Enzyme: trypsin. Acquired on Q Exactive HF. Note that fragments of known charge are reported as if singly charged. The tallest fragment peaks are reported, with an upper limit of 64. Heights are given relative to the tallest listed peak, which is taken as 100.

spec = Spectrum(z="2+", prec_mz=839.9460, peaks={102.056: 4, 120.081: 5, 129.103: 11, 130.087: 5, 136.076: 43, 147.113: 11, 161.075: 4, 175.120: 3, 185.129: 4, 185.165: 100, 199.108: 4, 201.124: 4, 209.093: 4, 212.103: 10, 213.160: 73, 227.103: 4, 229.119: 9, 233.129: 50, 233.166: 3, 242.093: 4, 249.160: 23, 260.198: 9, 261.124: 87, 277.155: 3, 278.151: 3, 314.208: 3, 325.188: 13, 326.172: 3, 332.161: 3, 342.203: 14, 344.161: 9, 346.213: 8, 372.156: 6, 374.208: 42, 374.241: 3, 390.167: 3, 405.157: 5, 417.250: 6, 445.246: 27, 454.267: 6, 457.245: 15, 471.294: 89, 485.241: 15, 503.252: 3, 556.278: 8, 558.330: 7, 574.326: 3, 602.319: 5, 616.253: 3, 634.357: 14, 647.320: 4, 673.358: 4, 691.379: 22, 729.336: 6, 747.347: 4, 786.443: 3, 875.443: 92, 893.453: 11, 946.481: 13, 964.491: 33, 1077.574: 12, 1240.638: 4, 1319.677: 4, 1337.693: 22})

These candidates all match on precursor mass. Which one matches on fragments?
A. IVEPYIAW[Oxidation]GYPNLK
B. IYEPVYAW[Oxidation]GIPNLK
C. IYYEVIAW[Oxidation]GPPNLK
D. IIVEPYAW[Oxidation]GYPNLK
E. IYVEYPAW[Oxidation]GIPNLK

Candidate A. A count of matched b and y ions gives 15 for A, 8 for B, 5 for C, 9 for D and 5 for E.

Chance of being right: 90%
Ion assignments: 102.06 = imm. E, 129.10 = y1-H2O, 130.09 = y1-NH3, 136.08 = imm. Y, 147.11 = y1, 185.13 = IA internal, 185.17 = a2, 199.11 = EP-CO internal, 201.12 = VE-CO internal, 209.09 = EP-H2O internal, 212.10 = PN internal, 213.16 = b2, 227.10 = EP internal, 229.12 = VE internal, 233.13 = PY-CO internal, 249.16 = YI-CO internal, 260.20 = y2, 261.12 = PY internal, 277.16 = YI internal, 314.21 = a3, 325.19 = PNL internal, 326.17 = VEP internal, 342.20 = b3, 372.16 = EPY-H2O internal, 374.21 = PYI internal, 374.24 = y3, 390.17 = EPY internal, 445.25 = PYIA internal, 454.27 = y4-NH3, 471.29 = y4, 503.25 = EPYI internal, 574.33 = a5, 602.32 = b5, 634.36 = y5, 647.32 = PYIAW[Oxidation] internal, 691.38 = y6, 786.44 = b7, 893.45 = y7, 964.49 = y8, 1077.57 = y9, 1240.64 = y10, 1337.69 = y11